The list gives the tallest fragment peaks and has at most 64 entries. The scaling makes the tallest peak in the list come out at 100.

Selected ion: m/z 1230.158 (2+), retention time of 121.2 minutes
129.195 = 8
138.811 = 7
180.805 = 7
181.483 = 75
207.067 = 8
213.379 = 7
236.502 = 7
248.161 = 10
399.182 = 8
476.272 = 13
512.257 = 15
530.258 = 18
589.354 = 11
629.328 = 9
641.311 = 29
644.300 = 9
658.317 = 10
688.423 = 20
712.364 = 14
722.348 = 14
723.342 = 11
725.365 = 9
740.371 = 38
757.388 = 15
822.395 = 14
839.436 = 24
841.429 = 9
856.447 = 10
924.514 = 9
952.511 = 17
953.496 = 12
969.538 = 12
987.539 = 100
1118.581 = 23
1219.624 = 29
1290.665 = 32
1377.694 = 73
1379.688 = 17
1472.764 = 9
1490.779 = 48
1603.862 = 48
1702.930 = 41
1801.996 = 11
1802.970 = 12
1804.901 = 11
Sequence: LNSNTQVVLLSATMPSDVLEVTK (confidence 99%)
Chemical formula: C106H183N27O37S; Source protein: Eukaryotic initiation factor 4A-I (EIF4A1, P60842); Protein positions: 203-225; Neutral mass: 2458.301 Da; Residues whose order the peaks leave open: L1-T5, P15-D17, E20-V21, T22-K23
Assignments:
129.195 = 8 "?"
138.811 = 7 "?"
180.805 = 7 "?"
181.483 = 75 "?"
207.067 = 8 "?"
213.379 = 7 "?"
236.502 = 7 "?"
248.161 = 10 "y2"
399.182 = 8 "?"
476.272 = 13 "y4"
512.257 = 15 "?"
530.258 = 18 "b5"
589.354 = 11 "y5"
629.328 = 9 "?"
641.311 = 29 "int(PSDVLE)"
644.300 = 9 "?"
658.317 = 10 "b6"
688.423 = 20 "y6"
712.364 = 14 "?"
722.348 = 14 "?"
723.342 = 11 "?"
725.365 = 9 "?"
740.371 = 38 "?"
757.388 = 15 "b7"
822.395 = 14 "?"
839.436 = 24 "b8-NH3"
841.429 = 9 "?"
856.447 = 10 "b8"
924.514 = 9 "?"
952.511 = 17 "b9-NH3"
953.496 = 12 "?"
969.538 = 12 "b9"
987.539 = 100 "y9"
1118.581 = 23 "y10"
1219.624 = 29 "y11"
1290.665 = 32 "y12"
1377.694 = 73 "y13"
1379.688 = 17 "?"
1472.764 = 9 "?"
1490.779 = 48 "y14"
1603.862 = 48 "y15"
1702.930 = 41 "y16"
1801.996 = 11 "y17"
1802.970 = 12 "?"
1804.901 = 11 "?"

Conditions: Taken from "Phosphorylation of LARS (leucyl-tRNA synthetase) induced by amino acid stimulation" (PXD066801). The sample is from Homo sapiens. Sample conditions: strain: HEK293T; material: cells; genotype: overexpression of FLAG-tagged LARS; extract: anti-FLAG affinity purification, in-gel digest of LARS band. Enzymatic digestion was performed using trypsin. Spectrometer: Orbitrap Eclipse.